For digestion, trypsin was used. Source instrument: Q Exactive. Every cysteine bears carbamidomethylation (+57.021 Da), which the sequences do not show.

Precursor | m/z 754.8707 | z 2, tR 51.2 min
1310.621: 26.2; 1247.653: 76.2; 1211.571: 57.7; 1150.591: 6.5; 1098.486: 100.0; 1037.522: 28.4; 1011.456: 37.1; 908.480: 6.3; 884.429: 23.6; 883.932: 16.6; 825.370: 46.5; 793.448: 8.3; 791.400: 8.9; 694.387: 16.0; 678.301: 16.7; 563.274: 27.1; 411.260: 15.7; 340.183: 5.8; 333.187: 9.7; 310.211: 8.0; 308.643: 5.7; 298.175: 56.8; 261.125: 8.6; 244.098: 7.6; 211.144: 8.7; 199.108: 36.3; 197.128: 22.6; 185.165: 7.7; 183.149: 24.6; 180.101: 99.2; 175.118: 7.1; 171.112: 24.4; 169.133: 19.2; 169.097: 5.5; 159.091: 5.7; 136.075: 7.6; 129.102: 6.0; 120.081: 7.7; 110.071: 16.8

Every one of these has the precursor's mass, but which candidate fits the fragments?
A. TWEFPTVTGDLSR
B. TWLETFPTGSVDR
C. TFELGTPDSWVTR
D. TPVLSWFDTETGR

D, sequence TPVLSWFDTETGR. How many b and y ions match? 1 for A, 1 for B, 1 for C and 12 for D.

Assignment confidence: 0.99
Assigned peaks: [(120.081, "immonium F"), (159.091, "immonium W"), (169.133, "internal PV-CO"), (171.112, "a2"), (175.118, "y1"), (197.128, "internal PV"), (199.108, "b2"), (298.175, "b3"), (310.211, "internal PVL"), (333.187, "y3"), (411.260, "b4"), (563.274, "y5"), (678.301, "y6"), (825.370, "y7"), (1011.456, "y8"), (1098.486, "y9"), (1211.571, "y10"), (1310.621, "y11")]